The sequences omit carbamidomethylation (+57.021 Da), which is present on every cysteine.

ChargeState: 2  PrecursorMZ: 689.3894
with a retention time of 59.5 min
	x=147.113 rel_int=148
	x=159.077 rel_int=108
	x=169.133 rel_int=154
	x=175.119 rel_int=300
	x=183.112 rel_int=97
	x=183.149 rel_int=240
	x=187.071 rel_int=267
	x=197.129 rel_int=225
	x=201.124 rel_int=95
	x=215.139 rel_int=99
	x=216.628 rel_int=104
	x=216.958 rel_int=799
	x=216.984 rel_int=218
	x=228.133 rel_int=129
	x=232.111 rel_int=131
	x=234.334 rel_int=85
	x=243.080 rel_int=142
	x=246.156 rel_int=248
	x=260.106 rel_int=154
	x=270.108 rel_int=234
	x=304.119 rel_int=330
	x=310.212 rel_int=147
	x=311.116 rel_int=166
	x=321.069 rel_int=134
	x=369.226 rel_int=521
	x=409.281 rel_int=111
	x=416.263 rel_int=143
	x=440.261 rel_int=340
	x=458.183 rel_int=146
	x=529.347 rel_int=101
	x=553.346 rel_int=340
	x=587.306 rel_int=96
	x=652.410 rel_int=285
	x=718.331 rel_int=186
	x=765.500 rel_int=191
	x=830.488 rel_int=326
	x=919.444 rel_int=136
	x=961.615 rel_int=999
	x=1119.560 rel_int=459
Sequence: GETEPVIVLAPPR
Assignment confidence: confident
Also possible: none found
Modified residues: none; Calculated mass: 1376.7664 Da; Explained intensity: 42%; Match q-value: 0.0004; Protein: Fibronectin type III domain-containing protein 1 (FNDC1, E1BI51); Residues: 1233-1245; Order not fixed by the main ion series: G1-E2, T3-E4, P5-V6
Annotated peaks:
ion	m/z
y(9)	961.615
y(3)	369.226
y(4)	440.261
y(5)	553.346
y(1)	175.119
y(6)	652.410
b(2)	187.071
b(3)-H2O	270.108
y(7)	765.500
internal PVI	310.212
internal PVIV	409.281
a(2)	159.077
Likely interfering peptide: VCCEGMLIQLR, charge 2, m/z 689.84; its peaks: b(2) 260.106, y(3) 416.263, y(4) 529.347, y(7) 830.488, y(9) 1119.560

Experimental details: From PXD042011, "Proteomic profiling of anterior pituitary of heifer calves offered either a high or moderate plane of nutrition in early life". The sample was obtained from Bos taurus. The study asks how an enhanced plane of nutrition in early life affects the anterior pituitary proteome of heifer calves. Calves were fed a high or moderate plane of nutrition from 3 to 21 weeks of age. Anterior pituitary tissue was then harvested for label-free proteomics. Conditions of this sample: material: anterior pituitary; treatment: high plane of nutrition; time: 21 weeks of age. Digested with trypsin. Acquired on Q Exactive HF with HCD.